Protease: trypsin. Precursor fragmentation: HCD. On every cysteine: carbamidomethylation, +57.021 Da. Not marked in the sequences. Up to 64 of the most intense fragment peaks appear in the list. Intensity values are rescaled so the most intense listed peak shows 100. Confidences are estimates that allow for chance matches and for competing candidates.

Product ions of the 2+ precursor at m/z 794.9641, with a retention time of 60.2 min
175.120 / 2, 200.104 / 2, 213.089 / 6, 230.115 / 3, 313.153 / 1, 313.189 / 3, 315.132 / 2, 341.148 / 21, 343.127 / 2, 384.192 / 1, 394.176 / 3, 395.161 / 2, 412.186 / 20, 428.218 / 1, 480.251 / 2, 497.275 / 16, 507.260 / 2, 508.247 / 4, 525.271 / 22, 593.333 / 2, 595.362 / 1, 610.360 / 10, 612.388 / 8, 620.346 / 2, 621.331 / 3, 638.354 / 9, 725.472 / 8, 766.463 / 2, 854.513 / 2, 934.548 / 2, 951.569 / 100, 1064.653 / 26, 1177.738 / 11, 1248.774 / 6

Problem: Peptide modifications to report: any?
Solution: No, none to report.

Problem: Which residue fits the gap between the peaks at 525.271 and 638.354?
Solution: The distance between the peaks is 113.083, which fits the residue mass of leucine or isoleucine (L/I), 113.084.

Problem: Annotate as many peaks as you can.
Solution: 175.12 [y1] | 612.39 [y6] | 725.47 [y7] | 854.51 [y8] | 951.57 [y9] | 1064.65 [y10] | 1177.74 [y11] | 1248.77 [y12] | 213.09 [b2] | 341.15 [b3] | 412.19 [b4] | 525.27 [b5] | 638.35 [b6] | 595.36 [y6-17] | 934.55 [y9-17] | 394.18 [b4-18] | 395.16 [b4-17] | 507.26 [b5-18] | 508.25 [b5-17] | 620.35 [b6-18] | 621.33 [b6-17] | 313.15 [a3] | 384.19 [a4] | 497.28 [a5] | 610.36 [a6] | 200.10 [internal QA] | 313.19 [internal QAL] | 315.13 [internal DQA] | 428.22 [internal DQAL]

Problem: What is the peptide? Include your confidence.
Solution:
1) PDQALLPELPGLGLR [99%]

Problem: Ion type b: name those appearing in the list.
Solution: b2, b3, b4, b5 and b6.

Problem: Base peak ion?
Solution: The ion observed at m/z 951.569 is y9. It represents the last 9 residues (PELPGLGLR), charge 1+.

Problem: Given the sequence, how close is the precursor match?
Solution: The deviation from the calculated m/z of 794.9565 is +9.6 ppm.

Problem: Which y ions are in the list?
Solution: y1, y6, y7, y8, y9, y10, y11 and y12.